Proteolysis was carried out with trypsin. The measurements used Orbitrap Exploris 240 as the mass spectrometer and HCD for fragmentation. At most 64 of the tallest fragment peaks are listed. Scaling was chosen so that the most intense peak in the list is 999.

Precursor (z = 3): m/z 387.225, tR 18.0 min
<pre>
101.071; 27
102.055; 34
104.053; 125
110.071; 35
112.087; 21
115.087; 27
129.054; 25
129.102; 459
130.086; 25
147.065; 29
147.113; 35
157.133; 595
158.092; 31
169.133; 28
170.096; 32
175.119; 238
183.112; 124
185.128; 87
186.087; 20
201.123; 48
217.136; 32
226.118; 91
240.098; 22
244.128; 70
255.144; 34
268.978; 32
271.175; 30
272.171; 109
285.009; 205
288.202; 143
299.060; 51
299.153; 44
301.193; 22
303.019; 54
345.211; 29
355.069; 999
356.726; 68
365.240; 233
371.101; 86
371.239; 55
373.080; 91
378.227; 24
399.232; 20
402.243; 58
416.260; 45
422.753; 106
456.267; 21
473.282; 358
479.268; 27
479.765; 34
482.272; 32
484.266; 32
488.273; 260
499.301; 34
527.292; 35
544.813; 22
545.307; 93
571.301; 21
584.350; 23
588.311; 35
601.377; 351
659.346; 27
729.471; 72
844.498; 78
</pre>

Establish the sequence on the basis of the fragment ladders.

A precursor at m/z 387.225 with charge 3+ means a neutral mass of 1158.653 Da.

y series, read from the C-terminus, beginning at water plus a proton (19.018):
y1 175.119: +156.101 = R
y2 288.202: +113.083 = L/I
y3 402.243: +114.041 = N
y4 473.282: +71.039 = A
y5 601.377: +128.095 = K
y6 729.471: +128.094 = K
y7 844.498: +115.027 = D
The whole peptide (MH+) lies 315.16 above the last y ion, matching an unresolved gap

From these steps alone: <gap 315.16>DKKANLR. Each L may be isoleucine.

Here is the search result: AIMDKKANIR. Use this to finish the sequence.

- AIM: calculated 315.162, observed 315.16
Calculated mass 1158.654 Da; observed 1158.653 Da.

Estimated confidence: 99%
Interpreted peaks:
mz,ion
104.053,M immonium
112.087,R-NH3 immonium
157.133,a2
158.092,y1-NH3
175.119,y1
185.128,b2
186.087,AN internal
244.128,DK internal
271.175,y2-NH3
288.202,y2
301.193,y5(2+)
356.726,y6-NH3(2+)
365.240,y6(2+)
402.243,y3
422.753,y7(2+)
473.282,y4
479.268,y8-H2O(2+)
488.273,y8(2+)
544.813,y9(2+)
584.350,y5-NH3
601.377,y5
729.471,y6
844.498,y7